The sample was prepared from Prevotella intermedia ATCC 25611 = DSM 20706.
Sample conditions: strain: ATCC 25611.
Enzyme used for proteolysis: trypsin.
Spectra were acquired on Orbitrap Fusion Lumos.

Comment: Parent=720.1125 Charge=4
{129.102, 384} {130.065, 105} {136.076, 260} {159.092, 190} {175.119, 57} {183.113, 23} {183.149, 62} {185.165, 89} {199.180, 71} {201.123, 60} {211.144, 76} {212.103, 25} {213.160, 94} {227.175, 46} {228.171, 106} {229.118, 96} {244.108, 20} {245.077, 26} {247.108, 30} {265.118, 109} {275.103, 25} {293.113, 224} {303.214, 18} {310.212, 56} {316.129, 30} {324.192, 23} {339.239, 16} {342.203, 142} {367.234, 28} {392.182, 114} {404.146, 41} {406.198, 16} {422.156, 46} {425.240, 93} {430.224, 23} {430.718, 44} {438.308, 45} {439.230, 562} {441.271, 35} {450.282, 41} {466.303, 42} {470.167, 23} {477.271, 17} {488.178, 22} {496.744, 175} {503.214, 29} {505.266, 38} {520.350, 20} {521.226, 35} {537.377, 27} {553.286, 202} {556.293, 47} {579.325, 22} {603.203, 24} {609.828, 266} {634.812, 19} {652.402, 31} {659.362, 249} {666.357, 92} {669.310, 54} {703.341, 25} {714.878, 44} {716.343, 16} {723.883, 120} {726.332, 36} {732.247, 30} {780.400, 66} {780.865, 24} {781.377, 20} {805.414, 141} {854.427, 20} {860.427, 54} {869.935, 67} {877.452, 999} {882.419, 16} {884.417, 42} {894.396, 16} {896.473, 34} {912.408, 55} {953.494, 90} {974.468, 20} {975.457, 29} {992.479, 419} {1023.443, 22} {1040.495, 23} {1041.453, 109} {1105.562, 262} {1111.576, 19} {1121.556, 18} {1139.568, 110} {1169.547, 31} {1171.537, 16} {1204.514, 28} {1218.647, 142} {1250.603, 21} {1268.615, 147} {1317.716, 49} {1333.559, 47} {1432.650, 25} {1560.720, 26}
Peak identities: 175.12 = y1 +R | 303.21 = y2 +K | 450.28 = y3 +F | 579.33 = y4 +E | 666.36 = y5 +S | 780.40 = y6 +N | 877.45 = y7 +P | 439.23 = y7^2+ | 992.48 = y8 +D | 496.74 = y8^2+ | 1105.56 = y9 +L | 553.29 = y9^2+ | 1218.65 = y10 +L | 609.83 = y10^2+ | 1317.72 = y11 +V | 659.36 = y11^2+ | 723.88 = y12^2+ +E | 805.41 = y13^2+ +Y | 869.94 = y14^2+ +E | 228.17 = b2 +VK | 438.31 = b4 +PL | 537.38 = b5 +V | 652.40 = b6 +D | 896.47 = b8 +EN[Deamidated] | 953.49 = b9 +G | 1139.57 = b10 +W | 1268.62 = b11 +E | 634.81 = b11^2+ | 716.34 = b12^2+ +Y | 1560.72 = b13 +E | 780.87 = b13^2+ | 860.43 = y7-17 | 430.22 = y7-18^2+ | 430.72 = y7-17^2+ | 974.47 = y8-18 | 975.46 = y8-17 | 714.88 = y12-18^2+ | 1040.50 = y17-17^2+ | 211.14 = b2-17 | 520.35 = b5-17 | 1121.56 = b10-18 | 1250.60 = b11-18 | 1111.58 = a10 | 185.17 = int LV-28 | 199.18 = int LL-28 | 201.12 = int EV-28 | 212.10 = int PN | 213.16 = int LV | 227.18 = int LL | 229.12 = int EV | 244.11 = int GW | 245.08 = int DE | 265.12 = int EY-28 | 275.10 = int EY-18 | 293.11 = int EY | 310.21 = int PLV | 316.13 = int WE | 324.19 = int EVL-18 | 339.24 = int KPL | 342.20 = int EVL | 392.18 = int YEV | 404.15 = int EYE-18 | 422.16 = int EYE | 425.24 = int PLVD | 441.27 = int VLLD | 488.18 = int EN[Deamidated]GW | 505.27 = int YEVL | 521.23 = int EYEV | 669.31 = int PLVDEN[Deamidated] | 703.34 = int PNSEFK | 136.08 = immonium Y | 159.09 = immonium W
Best hit: VKPLVDEN[Deamidated]GWEYEVLLDPNSEFKR
P(correct): 95%
Modified residues: deamidation on N8; Chemical formula: C131H197N31O42; Monoisotopic mass: 2876.4232 Da; Precursor mass error: -0.8 ppm; Share of listed intensity explained: 84%; Bonds covered: 20 of 23; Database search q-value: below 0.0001